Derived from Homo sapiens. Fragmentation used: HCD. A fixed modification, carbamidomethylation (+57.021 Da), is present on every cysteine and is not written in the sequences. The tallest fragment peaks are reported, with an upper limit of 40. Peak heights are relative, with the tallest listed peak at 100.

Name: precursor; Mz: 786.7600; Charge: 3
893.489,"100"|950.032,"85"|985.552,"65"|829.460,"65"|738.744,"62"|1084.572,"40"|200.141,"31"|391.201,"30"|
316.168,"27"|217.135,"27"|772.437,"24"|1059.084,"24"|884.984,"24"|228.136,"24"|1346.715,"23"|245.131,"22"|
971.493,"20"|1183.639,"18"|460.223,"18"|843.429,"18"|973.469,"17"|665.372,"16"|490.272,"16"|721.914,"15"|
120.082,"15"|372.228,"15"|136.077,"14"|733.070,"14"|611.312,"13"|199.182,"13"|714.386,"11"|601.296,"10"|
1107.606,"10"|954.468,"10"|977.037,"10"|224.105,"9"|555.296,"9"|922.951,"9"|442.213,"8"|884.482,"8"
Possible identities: {"GSPFALQNTITSGIVSSAQRPAR": "probable, 90%"}
Mods: none | Monoisotopic mass: 2357.2452 Da | Precursor mass error: +5.5 ppm | Explained intensity: 65% | Backbone bonds with an ion: 9 of 22 | Taxon: Homo sapiens
Ion assignments:
120.08 Imm-F
217.14 internal-PF-CO
224.11 b3-H2O
245.13 internal-PF
316.17 internal-PFA
442.21 b5-H2O
460.22 b5
555.30 b6-H2O
665.37 y13++
721.91 y14++
738.74 y21+++
772.44 y15++
829.46 y16++
884.48 y17-H2O++
884.98 y17-NH3++
893.49 y17++
950.03 y18++
977.04 y19-NH3++
985.55 y19++
1059.08 y20++
1107.61 y21++